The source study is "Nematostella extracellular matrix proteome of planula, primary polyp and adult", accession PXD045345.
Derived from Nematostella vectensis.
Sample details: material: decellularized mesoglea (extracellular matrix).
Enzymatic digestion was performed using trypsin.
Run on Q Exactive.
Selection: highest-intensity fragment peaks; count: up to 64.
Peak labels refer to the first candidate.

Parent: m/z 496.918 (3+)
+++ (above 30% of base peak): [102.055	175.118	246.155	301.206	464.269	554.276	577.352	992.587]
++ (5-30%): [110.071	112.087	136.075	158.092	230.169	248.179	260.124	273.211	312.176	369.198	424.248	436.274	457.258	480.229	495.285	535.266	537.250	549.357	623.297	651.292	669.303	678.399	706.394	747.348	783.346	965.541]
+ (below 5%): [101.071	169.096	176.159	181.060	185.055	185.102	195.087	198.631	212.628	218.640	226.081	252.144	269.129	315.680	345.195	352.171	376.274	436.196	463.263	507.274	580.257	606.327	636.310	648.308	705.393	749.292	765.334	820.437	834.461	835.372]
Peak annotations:
  101.071 Q immonium
  102.055 E immonium
  110.071 H immonium
  112.087 R-17 immonium
  136.075 Y immonium
  158.092 y1-17
  175.118 y1
  185.102 y3^2
  195.087 internal GH
  230.169 whole tag
  269.129 y5-17^2
  273.211 a1
  301.206 b1
  312.176 y2
  352.171 y3-17
  369.198 y3
  436.274 a2
  464.269 b2
  480.229 y4-17
  537.250 y5-17
  549.357 a3
  554.276 y5
  577.352 b3
  669.303 y6
  678.399 a4
  706.394 b4
  783.346 y7
  820.437 b5
Peptide call: (tmt)-AYLENN(deam)GQGHR
P(correct): 0.99
Mods: a TMT 6/10/11-plex tag on the N-terminus and deamidation on N6 | Elemental formula: C60[13C]4H98N19[15N]O21